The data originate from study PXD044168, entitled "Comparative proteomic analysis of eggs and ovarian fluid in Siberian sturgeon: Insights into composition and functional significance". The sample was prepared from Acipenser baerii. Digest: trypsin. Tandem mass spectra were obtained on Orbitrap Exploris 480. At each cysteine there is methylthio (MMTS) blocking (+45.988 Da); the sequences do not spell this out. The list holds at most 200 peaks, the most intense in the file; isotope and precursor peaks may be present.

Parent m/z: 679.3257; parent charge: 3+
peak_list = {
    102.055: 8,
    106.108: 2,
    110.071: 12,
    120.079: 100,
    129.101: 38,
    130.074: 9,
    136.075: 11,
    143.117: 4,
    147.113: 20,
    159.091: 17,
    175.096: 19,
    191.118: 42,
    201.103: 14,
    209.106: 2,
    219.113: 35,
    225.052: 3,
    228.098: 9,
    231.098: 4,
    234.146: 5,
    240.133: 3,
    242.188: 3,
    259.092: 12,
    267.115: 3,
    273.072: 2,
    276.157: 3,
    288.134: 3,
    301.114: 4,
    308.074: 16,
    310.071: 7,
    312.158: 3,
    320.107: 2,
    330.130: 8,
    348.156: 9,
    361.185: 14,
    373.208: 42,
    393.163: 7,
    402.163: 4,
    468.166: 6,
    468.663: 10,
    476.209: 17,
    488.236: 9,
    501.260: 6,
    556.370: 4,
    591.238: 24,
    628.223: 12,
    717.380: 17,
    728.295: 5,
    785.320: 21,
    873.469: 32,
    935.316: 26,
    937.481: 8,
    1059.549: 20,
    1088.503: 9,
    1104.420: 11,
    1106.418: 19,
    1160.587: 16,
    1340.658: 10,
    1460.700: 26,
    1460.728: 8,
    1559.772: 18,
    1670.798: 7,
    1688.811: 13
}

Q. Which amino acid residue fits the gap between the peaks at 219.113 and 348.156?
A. The residue mass of glutamate (E) is 129.043, which matches the gap of 129.043.

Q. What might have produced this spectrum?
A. FAEEVGNETWGVTKDPEK, 99%

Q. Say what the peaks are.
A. 102.055: E immonium, 120.079: F immonium, 129.101: y1-H2O, 147.113: y1, 159.091: W immonium, 191.118: a2, 201.103: b2-H2O, 219.113: b2, 231.098: int. ET, 259.092: int. EE, 276.157: y2, 288.134: int. TW, 301.114: int. GNE, 330.130: int. AEE, 348.156: b3, 373.208: y3, 402.163: int. GNET, 488.236: y4, 717.380: y6, 873.469: y8, 1059.549: y9, 1160.587: y10, 1460.700: y13, 1559.772: y14, 1670.798: y15-H2O, 1688.811: y15

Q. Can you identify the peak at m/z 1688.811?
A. The ion y15 accounts for m/z 1688.811: the last 15 residues (EVGNETWGVTKDPEK), charge 1+.